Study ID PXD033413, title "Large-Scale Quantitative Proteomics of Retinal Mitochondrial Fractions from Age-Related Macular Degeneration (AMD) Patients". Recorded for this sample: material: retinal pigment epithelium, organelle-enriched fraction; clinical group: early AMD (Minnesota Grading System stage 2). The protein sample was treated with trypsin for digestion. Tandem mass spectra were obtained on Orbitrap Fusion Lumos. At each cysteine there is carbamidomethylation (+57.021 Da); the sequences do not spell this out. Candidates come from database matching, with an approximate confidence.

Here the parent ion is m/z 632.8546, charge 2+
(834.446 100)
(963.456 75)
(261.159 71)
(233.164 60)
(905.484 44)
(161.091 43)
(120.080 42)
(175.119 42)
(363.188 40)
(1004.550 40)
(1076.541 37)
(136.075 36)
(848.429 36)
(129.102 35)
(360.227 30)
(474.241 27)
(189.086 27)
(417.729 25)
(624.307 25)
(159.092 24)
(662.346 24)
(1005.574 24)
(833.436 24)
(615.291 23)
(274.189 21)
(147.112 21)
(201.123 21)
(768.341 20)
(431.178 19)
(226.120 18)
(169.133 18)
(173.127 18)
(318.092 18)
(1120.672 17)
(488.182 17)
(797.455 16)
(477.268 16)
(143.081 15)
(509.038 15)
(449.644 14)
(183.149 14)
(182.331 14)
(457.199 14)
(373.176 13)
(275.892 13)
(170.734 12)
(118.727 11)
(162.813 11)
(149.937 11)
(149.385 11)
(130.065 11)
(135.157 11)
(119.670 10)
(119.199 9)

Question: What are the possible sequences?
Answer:
  FLVAPLTFSNR (confidence 99%)

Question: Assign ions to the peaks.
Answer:
834.446  y7
261.159  b2
233.164  a2
905.484  y8
120.080  imm. F
175.119  y1
1004.550  y9
360.227  b3
417.729  y7^2
624.307  y5
Looks chimeric with: TSLDWWITDK/2 at m/z 632.81, with y1 147.112, b2 189.086, y3 363.188, y5 662.346, y6 848.429, y7 963.456, y8 1076.541